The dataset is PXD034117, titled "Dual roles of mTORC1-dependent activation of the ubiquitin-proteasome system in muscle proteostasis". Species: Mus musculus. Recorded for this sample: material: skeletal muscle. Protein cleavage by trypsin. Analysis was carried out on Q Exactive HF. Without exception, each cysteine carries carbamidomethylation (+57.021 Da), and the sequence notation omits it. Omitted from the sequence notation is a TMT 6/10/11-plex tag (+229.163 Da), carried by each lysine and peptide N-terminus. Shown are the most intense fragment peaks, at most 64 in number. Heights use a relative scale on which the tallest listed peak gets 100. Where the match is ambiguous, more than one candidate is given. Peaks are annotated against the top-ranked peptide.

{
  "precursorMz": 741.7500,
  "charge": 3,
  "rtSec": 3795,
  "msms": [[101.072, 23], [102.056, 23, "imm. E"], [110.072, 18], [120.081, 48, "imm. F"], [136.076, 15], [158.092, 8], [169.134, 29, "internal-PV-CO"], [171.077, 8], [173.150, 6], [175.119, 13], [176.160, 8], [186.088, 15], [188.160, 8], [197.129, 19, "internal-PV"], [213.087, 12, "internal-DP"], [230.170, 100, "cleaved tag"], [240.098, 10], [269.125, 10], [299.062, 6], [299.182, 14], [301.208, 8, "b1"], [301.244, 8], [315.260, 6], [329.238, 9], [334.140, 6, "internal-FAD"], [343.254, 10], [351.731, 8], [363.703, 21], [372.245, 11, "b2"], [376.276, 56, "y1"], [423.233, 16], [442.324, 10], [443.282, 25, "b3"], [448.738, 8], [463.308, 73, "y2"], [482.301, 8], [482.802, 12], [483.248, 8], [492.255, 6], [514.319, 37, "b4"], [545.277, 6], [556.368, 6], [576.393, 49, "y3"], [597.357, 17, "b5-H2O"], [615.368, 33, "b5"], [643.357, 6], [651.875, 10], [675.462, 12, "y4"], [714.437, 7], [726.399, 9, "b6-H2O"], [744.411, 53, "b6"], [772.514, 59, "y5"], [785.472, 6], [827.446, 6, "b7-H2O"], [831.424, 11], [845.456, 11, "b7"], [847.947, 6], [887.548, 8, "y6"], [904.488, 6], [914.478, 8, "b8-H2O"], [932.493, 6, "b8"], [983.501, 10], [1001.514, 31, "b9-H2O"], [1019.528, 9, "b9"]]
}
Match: AAAATETSSVFADPVISK (prob. 99%)
Modified residues: only the fixed ones
Formula: C93[13C]8H165N21[15N]2O32
Monoisotopic mass: 2222.2200 Da
Mass error: +3.7 ppm
Intensity explained: 67%
Bonds covered: 15 of 17
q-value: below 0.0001
Stretches of unproven order: V10-A12